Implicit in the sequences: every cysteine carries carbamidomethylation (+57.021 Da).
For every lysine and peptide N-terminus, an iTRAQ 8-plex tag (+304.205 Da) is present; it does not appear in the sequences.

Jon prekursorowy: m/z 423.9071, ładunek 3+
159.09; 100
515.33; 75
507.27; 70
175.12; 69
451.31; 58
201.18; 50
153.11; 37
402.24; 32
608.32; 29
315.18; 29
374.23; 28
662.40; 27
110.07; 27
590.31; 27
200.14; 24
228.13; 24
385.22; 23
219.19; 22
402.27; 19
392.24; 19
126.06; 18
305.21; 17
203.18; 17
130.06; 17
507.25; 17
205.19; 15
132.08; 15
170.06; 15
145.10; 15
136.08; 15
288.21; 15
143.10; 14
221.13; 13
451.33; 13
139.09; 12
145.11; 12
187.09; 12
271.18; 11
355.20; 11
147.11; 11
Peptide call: SDTFINLR (near certain, 99%)
Modified residues: only the fixed ones
Molecular formula: C49[13C]7H92N15[15N]O17
Monoisotopic mass: 1268.7032 Da
Matched intensity: 35%
Bonds covered: 6 of 7
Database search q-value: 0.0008
Source protein: Calpain-2 catalytic subunit (CAPN2, A0ABI7WJN4)
Species: Felis catus
Stretches of unproven order: S1-D2
Peak assignments: 175.12 [y1] | 271.18 [y2-NH3] | 288.21 [y2] | 385.22 [y3-NH3] | 402.24 [y3] | 507.27 [b2] | 515.33 [y4] | 590.31 [b3-H2O] | 608.32 [b3] | 662.40 [y5]

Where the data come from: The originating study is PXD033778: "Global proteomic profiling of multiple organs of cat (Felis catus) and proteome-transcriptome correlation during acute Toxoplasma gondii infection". Sample source (organism): Felis catus. Experimental condition: time: 7 days post-infection. Peptides were produced with trypsin as the protease. Mass spectrometer: TripleTOF 5600.